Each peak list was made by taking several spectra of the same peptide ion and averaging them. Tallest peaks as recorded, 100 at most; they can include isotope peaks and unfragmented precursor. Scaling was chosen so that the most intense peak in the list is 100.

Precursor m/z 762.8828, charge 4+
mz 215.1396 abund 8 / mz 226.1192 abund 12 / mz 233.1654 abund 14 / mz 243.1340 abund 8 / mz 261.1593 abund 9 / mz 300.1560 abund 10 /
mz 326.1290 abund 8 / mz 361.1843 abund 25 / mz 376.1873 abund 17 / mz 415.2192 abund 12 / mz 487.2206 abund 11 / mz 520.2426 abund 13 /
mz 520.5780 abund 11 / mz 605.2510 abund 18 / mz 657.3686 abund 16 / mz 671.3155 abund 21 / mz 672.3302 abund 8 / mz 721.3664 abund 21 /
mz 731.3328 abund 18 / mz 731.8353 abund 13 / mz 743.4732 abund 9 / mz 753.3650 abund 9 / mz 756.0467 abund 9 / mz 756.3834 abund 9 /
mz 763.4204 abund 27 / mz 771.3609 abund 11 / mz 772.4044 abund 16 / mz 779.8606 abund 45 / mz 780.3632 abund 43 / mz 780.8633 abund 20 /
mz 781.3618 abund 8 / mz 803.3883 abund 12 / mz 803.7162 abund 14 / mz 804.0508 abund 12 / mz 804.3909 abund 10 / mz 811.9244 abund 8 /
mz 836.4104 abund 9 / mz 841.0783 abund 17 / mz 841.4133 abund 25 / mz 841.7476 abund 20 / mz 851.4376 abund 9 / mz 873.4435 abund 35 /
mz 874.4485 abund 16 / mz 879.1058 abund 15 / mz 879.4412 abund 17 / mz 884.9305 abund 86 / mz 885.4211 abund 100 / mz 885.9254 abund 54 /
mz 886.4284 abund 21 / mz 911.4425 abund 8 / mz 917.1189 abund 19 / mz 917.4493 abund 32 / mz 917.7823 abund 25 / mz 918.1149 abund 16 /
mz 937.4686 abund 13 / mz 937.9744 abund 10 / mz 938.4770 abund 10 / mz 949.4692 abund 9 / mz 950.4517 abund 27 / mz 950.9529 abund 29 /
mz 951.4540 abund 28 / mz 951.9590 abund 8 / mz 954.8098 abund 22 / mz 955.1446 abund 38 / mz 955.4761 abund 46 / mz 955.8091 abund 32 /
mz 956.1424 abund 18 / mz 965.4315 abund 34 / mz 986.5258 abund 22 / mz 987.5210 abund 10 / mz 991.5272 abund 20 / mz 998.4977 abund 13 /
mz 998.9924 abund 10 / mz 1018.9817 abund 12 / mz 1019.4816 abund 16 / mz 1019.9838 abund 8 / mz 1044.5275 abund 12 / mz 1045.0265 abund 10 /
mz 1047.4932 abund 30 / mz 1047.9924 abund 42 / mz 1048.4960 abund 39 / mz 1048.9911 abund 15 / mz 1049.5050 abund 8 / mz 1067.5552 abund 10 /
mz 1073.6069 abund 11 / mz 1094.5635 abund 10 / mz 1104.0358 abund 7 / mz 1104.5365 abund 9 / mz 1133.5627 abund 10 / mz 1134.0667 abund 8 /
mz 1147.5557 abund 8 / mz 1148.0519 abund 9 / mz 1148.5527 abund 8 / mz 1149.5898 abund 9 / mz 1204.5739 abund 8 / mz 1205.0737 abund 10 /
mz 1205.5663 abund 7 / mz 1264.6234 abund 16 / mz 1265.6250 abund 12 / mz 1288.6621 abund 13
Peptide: SVLDILNSIGHMPLPPYIDRPDEDADR
Conf.: 0.99
Modifications: none
Elemental formula: C133H210N36O44S
Calculated mass: 3047.5022 Da
Intensity explained: 65%
Taxon: Escherichia coli
Order taken from the database: S1-V2, P16-D19, R20-D22, E23-D24, A25-R27
Fragment matches:
885.4211 → y15++ isotope
884.9305 → y15++
885.9254 → y15++ 2nd isotope
955.4761 → y25+++ 2nd isotope
779.8606 → y13++
780.3632 → y13++ isotope
1047.9924 → y18++ isotope
1048.4960 → y18++ 2nd isotope
955.1446 → y25+++ isotope
917.4493 → y24+++ isotope
955.8091 → y25+++ 3rd isotope
1047.4932 → y18++
950.9529 → y16++ isotope
951.4540 → y16++ 2nd isotope
950.4517 → y16++
917.7823 → y24+++ 2nd isotope
361.1843 → y3
841.4133 → y22+++ isotope
954.8098 → y25+++
886.4284 → y15++ 3rd isotope
841.7476 → y22+++ 2nd isotope
780.8633 → y13++ 2nd isotope
917.1189 → y24+++
731.3328 → y12++
605.2510 → y5
841.0783 → y22+++
918.1149 → y24+++ 3rd isotope
1019.4816 → y17++ isotope
1048.9911 → y18++ 3rd isotope
803.7162 → y21+++ isotope
731.8353 → y12++ isotope
520.2426 → y13+++
415.2192 → b4
803.3883 → y21+++
804.0508 → y21+++ 2nd isotope
1018.9817 → y17++
487.2206 → y8++
520.5780 → y13+++ isotope
1205.0737 → y21++ isotope
804.3909 → y21+++ 3rd isotope
1148.0519 → y20++ isotope
836.4104 → y14++
1104.5365 → y19++ isotope
1019.9838 → y17++ 2nd isotope
951.9590 → y16++ 3rd isotope
781.3618 → y13++ 3rd isotope
1147.5557 → y20++
326.1290 → internal GHM
1148.5527 → y20++ 2nd isotope
1204.5739 → y21++
1205.5663 → y21++ 2nd isotope
1104.0358 → y19++

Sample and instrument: Material from Escherichia coli was analysed. Fragmentation was carried out by HCD.